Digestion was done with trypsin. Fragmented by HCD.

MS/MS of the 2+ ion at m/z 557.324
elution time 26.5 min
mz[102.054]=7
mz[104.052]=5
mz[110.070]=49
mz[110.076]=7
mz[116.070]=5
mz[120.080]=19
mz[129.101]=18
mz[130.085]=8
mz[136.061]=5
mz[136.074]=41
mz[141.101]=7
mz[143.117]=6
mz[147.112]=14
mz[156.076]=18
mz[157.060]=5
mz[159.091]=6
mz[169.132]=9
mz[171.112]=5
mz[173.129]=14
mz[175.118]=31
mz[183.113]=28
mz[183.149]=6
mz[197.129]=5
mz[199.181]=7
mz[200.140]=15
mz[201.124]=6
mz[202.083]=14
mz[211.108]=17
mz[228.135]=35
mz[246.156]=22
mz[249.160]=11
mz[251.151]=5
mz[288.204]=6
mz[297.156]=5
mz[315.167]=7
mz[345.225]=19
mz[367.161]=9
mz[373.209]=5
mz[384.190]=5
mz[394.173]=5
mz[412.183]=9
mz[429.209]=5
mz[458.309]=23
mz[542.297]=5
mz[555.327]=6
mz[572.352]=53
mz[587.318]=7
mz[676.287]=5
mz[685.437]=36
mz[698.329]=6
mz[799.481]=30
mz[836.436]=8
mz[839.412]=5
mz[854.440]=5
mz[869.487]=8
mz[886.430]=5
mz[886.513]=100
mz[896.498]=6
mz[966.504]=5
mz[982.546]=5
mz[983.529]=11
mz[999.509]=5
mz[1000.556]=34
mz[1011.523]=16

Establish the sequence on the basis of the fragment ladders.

Precursor m/z 557.324 at 2+ works out to 1112.633 Da neutral mass.

y ions in order from the C-terminus, measured from water plus a proton (19.018):
y1 175.118: +156.100 = R
y2 246.156: +71.038 = A
y3 345.225: +99.069 = V
y4 458.309: +113.084 = L/I
y5 572.352: +114.043 = N
y6 685.437: +113.085 = L/I
y7 799.481: +114.044 = N
y8 886.513: +87.032 = S
y9 1000.556: +114.043 = N
Step from the last y ion to MH+: 113.08 = L/I

Starting from a proton (1.007), the b series reads from the N-terminus:
b2 228.135: +227.128 = a gap consistent with A + R, or L/I + N, or Q + V
b3 315.167: +87.032 = S
b4 429.209: +114.042 = N
b5 542.297: +113.088 = L/I

LNSNLNLVAR is the matched peptide, and its calculated mass is 1112.630 Da. Telling L from I takes more than these masses.

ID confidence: confident
Ions assigned: {"internal VA-CO": 143.12, "internal VA": 171.11, "y1": 175.12, "a2": 200.14, "internal NS": 202.08, "b2-NH3": 211.11, "b2": 228.14, "y2": 246.16, "b3-H2O": 297.16, "b3": 315.17, "y3": 345.23, "b4-NH3": 412.18, "b4": 429.21, "y4": 458.31, "b5": 542.30, "y5-NH3": 555.33, "y5": 572.35, "y6": 685.44, "y7": 799.48, "y8-NH3": 869.49, "y8": 886.51, "y9-H2O": 982.55, "y9-NH3": 983.53, "y9": 1000.56}